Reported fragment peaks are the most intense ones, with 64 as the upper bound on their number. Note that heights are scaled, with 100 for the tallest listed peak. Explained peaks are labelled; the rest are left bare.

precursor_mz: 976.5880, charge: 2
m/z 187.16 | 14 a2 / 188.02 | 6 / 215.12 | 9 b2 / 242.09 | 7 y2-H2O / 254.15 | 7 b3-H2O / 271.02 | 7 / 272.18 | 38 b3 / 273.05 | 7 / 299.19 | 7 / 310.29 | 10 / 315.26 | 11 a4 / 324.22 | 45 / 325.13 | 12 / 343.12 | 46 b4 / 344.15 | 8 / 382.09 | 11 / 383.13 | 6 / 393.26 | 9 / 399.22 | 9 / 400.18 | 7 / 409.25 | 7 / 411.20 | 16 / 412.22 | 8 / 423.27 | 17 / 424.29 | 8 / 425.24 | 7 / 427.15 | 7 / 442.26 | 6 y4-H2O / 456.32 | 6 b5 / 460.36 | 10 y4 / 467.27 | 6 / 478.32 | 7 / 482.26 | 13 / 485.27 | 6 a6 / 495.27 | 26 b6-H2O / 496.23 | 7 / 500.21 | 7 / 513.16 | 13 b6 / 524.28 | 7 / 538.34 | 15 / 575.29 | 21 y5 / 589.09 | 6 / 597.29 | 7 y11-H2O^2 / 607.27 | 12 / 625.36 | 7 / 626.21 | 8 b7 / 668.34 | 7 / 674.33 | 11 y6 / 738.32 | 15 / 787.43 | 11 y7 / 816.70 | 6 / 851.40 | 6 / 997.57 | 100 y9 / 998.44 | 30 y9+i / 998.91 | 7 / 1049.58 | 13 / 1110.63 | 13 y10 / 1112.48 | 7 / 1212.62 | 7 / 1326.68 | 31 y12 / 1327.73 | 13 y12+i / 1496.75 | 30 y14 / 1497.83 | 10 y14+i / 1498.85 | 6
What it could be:
#1 TLGAIGIDTIPLLVDSLLK (99%)
Modified residues: none
Elemental formula: C90H158N20O27
Calculated monoisotopic mass: 1951.1605 Da
Precursor mass error: +0.5 ppm
Share of listed intensity explained: 56%
Bond coverage: 12 of 18
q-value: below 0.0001
Protein: PBS lyase HEAT-like repeat (Tery_0995, Q117F1)
Taxon: Trichodesmium erythraeum
Precursor neutral mass: 1951.161 Da
Residues the ladder does not order: T1-L2, D8-T9, P11-L12, S16-K19

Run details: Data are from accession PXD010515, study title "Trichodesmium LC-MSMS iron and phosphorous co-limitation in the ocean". The specimen is from Trichodesmium erythraeum IMS101. Experimental condition: strain: IMS101. The peptides come from proteins digested with trypsin. What were the spectra measured on? Orbitrap Fusion. Fragment masses are of low resolution, good to about 0.5 m/z.